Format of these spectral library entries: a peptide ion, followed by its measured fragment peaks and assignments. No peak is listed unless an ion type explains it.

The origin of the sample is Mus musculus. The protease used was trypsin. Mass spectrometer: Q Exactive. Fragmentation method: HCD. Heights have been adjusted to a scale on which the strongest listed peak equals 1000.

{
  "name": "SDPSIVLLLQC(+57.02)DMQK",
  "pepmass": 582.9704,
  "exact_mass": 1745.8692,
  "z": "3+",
  "msms": [[129.102, 344, "y1-18"], [130.087, 168, "y1-17"], [147.113, 313, "y1"], [175.072, 491, "a2"], [203.067, 577, "b2"], [257.161, 179, "y2-18"], [258.145, 256, "y2-17"], [275.172, 212, "y2"], [280.166, 415, "int(PSI-18)"], [298.176, 486, "int(PSI)"], [326.245, 129, "int(IVL)"], [369.141, 169, "b4-18"], [397.247, 559, "int(PSIV)"], [406.212, 165, "y3"], [482.226, 225, "b5-18"], [510.329, 461, "int(PSIVL)"], [521.237, 145, "y4"], [535.162, 122, "int(QC(+57.02)DM)"], [599.309, 414, "b6"], [623.413, 425, "int(PSIVLL)"], [681.272, 931, "y5"], [694.377, 180, "b7-18"], [712.383, 271, "b7"], [791.320, 236, "y6-18"], [792.304, 566, "y6-17"], [809.329, 1000, "y6"], [825.471, 210, "b8"], [922.413, 657, "y7"], [1035.503, 307, "y8"]]
}
Confidence in the match: confident